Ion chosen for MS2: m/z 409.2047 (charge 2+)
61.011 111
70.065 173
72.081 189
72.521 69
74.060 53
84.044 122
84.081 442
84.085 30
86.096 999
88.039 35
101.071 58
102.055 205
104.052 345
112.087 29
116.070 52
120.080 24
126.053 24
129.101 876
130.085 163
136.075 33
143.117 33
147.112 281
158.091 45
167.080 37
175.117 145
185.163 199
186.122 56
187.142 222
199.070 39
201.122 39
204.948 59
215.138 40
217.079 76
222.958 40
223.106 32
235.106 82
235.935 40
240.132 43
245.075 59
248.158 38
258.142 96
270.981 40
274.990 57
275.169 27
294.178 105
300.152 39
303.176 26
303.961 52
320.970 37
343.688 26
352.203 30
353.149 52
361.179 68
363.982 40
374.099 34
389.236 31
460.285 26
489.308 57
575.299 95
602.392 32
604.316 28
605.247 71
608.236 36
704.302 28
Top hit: LVEDGER
Certainty: likely
Precursor neutral mass: 816.395 Da
Fragment annotation: immonium V (72.081); immonium E-H2O (84.044); immonium L/I (86.096); immonium D (88.039); immonium E (102.055); immonium R-NH3 (112.087); y1-NH3 (158.091); y1 (175.117); a2 (185.163); y3 (361.179); y5 (605.247)

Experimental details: The origin of the sample is Nitrospira moscoviensis. The sample: run type: fraction series; strain: M-1; genome: NZ_CP011801.1; material: cells; medium: NOB mineral salts medium with nitrite; setting: membrane bioreactor, steady state; extract: soluble protein fraction, high pH reversed-phase fractionated; fraction: high pH fraction 1. The digesting enzyme was trypsin. Mass spectrometer: Q Exactive.